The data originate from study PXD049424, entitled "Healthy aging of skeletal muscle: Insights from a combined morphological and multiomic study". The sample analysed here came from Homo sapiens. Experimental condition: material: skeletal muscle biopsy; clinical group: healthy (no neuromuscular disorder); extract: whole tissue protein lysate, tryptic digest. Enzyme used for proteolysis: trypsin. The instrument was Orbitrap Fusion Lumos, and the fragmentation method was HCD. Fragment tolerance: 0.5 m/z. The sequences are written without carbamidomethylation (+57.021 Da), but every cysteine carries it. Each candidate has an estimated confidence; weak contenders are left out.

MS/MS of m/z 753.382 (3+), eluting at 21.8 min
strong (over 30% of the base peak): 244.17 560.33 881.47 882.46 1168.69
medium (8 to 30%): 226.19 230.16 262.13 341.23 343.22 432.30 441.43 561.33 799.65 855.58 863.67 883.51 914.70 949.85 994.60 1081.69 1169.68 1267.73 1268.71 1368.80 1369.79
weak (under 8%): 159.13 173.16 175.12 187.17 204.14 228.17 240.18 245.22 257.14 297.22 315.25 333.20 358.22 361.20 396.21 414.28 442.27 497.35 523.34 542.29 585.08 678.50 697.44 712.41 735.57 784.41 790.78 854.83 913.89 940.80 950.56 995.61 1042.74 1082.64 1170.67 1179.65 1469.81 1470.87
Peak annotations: y2 204.14, y6 560.33, y7 697.44, y8 784.41, y9 881.47, y9^2 441.43, y10 994.60, y11 1081.69, y12 1168.69, y12^2 585.08, y13 1267.73, y14 1368.80, y15 1469.81, y15^2 735.57, y16^2 799.65, y17^2 863.67, y19^2 949.85, y21^2 1042.74, b2 175.12, b3 262.13, b4 361.20, b5 432.30, y2-17 187.17, y3-18 257.14, y4-18 358.22, y6-18 542.29, b3-18 244.17, b4-18 343.22, b5-18 414.28, a4 333.20, y6 M+1 561.33, y9 M+1 882.46, y10 M+1 995.61, y11 M+1 1082.64, y12 M+1 1169.68, y13 M+1 1268.71, y14 M+1 1369.79
Assignment: SSSVATQQTTVSSIPSHPSTAGK
Conf.: 0.99
Modifications: none; Calculated mass: 2257.1186 Da; Bonds covered: 17 of 22; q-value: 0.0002; Source protein: Nebulin (NEB, P20929); Position in protein: 8447-8469; Neutral mass: 2257.124 Da; Residues whose order the peaks leave open: P18-A21, G22-K23